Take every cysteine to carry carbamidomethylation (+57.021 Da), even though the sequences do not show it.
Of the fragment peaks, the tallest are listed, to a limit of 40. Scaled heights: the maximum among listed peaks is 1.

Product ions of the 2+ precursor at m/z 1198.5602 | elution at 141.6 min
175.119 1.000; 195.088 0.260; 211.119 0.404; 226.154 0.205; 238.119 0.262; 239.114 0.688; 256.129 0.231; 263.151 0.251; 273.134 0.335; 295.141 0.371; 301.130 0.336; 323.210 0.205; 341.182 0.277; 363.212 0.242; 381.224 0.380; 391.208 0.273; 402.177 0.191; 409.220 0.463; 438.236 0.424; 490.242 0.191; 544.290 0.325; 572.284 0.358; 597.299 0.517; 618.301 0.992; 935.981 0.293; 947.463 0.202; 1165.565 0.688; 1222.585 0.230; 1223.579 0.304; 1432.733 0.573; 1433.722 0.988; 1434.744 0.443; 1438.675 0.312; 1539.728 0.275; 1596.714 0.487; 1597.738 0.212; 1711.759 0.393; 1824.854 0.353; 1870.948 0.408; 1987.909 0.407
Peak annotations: 175.119 y_1, 490.242 y_3, 618.301 y_4, 947.463 y_7, 1165.565 y_9, 1438.675 y_12, 1711.759 y_15, 1824.854 y_16, 1987.909 y_17, 409.220 b_4, 572.284 b_5, 391.208 b_4-H2O, 381.224 a_4, 544.290 a_5, 211.119 int TH-CO, 239.114 int TH, 273.134 int HY-CO, 301.130 int HY, 402.177 int THY
Sequence: GITHYLDGTSADFATLDQWER
Assignment confidence: 99%
Runners-up: -
Formula: C106H154N28O36; Explained intensity: 53%; Backbone bonds with an ion: 9 of 20; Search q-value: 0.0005; From protein: AAA+ ATPase domain-containing protein (CHLRE_14g627576v5, A0A2K3CYE9); Residues: 207-227; Taxon: Chlamydomonas reinhardtii

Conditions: The analysed material came from Chlamydomonas reinhardtii. The sample: strain: M32; genotype: wild type; material: isolated cilia. Protease for the digest: trypsin. Which instrument and fragmentation? Q Exactive HF and HCD.